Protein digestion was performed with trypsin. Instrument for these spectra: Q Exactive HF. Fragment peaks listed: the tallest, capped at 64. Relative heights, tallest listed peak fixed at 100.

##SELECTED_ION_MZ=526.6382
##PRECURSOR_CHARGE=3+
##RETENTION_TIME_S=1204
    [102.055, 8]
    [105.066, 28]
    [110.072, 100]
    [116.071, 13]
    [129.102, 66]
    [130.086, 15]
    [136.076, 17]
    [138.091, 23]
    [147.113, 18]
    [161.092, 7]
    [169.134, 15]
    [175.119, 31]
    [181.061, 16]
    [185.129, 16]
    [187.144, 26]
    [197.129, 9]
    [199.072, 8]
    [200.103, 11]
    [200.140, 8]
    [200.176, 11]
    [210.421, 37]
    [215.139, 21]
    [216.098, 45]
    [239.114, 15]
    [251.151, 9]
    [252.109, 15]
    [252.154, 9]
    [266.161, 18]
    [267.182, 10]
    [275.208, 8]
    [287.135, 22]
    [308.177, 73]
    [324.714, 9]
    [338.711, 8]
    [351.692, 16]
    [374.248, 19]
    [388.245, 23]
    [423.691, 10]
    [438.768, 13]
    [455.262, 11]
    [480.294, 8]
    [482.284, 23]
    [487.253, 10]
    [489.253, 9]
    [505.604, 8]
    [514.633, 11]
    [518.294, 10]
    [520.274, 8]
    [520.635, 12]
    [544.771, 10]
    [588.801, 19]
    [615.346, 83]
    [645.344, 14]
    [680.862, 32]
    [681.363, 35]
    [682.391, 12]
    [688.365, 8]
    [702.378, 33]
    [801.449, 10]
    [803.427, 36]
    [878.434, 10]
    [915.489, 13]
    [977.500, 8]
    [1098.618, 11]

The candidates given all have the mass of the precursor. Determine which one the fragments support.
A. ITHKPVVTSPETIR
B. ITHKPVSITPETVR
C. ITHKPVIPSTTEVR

A, i.e. ITHKPVVTSPETIR. Matches among the b and y ions: 15 for A, 9 for B and 6 for C.

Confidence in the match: 99%
Fragment matches: 175.12 [y1], 518.29 [y4], 615.35 [y5], 308.18 [y5 2+], 702.38 [y6], 351.69 [y6 2+], 803.43 [y7], 1098.62 [y10], 682.39 [y12 2+], 455.26 [y12 3+], 215.14 [b2], 480.29 [b4], 338.71 [b6 2+], 388.25 [b7 2+], 438.77 [b8 2+], 482.28 [b9 2+], 197.13 [b2-H2O], 187.14 [a2], 520.64 [parent-H2O 3+], 239.11 [int. TH], 266.16 [int. HK], 102.06 [imm(E)], 110.07 [imm(H)]